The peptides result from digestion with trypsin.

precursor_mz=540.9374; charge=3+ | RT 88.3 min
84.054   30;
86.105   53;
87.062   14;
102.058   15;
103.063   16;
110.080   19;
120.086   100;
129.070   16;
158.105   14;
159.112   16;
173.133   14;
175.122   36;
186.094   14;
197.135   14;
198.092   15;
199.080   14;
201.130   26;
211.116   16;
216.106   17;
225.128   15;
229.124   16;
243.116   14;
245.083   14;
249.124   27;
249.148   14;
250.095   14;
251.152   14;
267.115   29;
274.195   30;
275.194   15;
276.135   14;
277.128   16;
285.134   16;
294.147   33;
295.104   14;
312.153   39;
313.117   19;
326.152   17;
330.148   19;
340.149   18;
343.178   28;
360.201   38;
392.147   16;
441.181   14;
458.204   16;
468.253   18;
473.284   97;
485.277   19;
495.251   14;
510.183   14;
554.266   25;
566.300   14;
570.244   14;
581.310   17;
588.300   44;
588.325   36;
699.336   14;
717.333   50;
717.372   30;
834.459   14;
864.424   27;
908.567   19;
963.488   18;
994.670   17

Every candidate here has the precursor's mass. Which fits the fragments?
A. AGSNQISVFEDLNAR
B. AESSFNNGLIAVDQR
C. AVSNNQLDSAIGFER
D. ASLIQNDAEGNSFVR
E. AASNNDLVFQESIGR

AGSNQISVFEDLNAR, option A. Matched ions (b and y): 11 for A, 2 for B, 1 for C, 2 for D and 3 for E.

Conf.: high, 99%
Identified fragments: {"102.058": "immonium E", "129.070": "b2", "175.122": "y1", "198.092": "b3-H2O", "216.106": "b3", "229.124": "y2-NH3", "313.117": "b4-NH3", "330.148": "b4", "343.178": "y3-NH3", "360.201": "y3", "392.147": "internal FED", "441.181": "b5-NH3", "458.204": "b5", "473.284": "y4", "554.266": "b6-NH3", "588.300": "y5", "699.336": "y6-H2O", "717.372": "y6", "864.424": "y7", "963.488": "y8"}